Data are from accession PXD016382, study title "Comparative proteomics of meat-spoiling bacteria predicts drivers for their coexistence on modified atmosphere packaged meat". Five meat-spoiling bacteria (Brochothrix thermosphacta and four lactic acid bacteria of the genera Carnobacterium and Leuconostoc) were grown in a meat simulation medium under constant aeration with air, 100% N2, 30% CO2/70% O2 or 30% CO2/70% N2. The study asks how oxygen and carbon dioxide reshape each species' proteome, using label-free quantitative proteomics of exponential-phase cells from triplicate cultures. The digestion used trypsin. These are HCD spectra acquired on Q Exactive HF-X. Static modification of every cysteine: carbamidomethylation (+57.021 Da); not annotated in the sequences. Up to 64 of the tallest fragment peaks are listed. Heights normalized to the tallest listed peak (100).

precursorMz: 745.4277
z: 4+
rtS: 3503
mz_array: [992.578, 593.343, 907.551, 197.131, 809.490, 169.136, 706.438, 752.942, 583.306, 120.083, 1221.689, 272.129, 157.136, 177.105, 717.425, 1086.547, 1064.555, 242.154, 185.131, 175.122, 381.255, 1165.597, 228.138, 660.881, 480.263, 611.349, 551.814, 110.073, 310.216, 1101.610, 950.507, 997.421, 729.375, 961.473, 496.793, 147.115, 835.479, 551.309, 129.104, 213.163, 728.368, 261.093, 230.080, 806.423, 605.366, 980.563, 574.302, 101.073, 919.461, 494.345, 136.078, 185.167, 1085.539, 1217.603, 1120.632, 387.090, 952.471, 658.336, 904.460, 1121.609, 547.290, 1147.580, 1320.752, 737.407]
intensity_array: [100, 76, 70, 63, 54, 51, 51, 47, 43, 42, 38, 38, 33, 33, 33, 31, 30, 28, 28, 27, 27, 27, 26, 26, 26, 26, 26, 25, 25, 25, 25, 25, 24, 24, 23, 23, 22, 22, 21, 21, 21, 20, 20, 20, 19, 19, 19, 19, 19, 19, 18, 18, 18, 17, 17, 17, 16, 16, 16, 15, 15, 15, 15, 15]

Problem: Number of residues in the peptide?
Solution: Length: 27 residues.

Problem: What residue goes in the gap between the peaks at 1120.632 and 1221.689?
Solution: Delta = 101.057; match: threonine (T) (residue mass 101.048).

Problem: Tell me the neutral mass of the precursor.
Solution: Subtract 1.00728 from the m/z and multiply the result by 4: 2977.682 Da.

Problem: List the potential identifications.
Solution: HGTIALIEDNTPVIALVTQPHTQLQIR
Assignment confidence: 99%
Not ruled out: nothing close

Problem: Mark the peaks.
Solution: 175.12 -> y1, 992.58 -> y8, 496.79 -> y8^2, 1120.63 -> y9, 1221.69 -> y10, 611.35 -> y10^2, 1320.75 -> y11, 660.88 -> y11^2, 717.43 -> y12^2, 752.94 -> y13^2, 809.49 -> y14^2, 907.55 -> y16^2, 605.37 -> y16^3, 480.26 -> b5, 593.34 -> b6, 706.44 -> b7, 835.48 -> b8, 950.51 -> b9, 1064.56 -> b10, 1165.60 -> b11, 583.31 -> b11^2, 551.81 -> y9-18^2, 1147.58 -> b11-18, 574.30 -> b11-18^2, 157.14 -> IA-28 internal, 169.14 -> PV-28 internal, 185.13 -> IA internal, 185.17 -> VI-28 internal, 197.13 -> PV internal, 213.16 -> VI internal, 230.08 -> DN internal, 242.15 -> QL internal, 310.22 -> PVI internal, 381.26 -> PVIA internal, 494.35 -> PVIAL internal, 101.07 -> imm. Q, 110.07 -> imm. H

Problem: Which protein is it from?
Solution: Glutamine--fructose-6-phosphate aminotransferase [isomerizing] (glmS, A0A1D2L2N9, Brochothrix thermosphacta), residues 501 to 527.

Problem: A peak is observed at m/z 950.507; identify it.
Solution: It is b9 at m/z 950.507: the first 9 residues (HGTIALIED), charge 1+.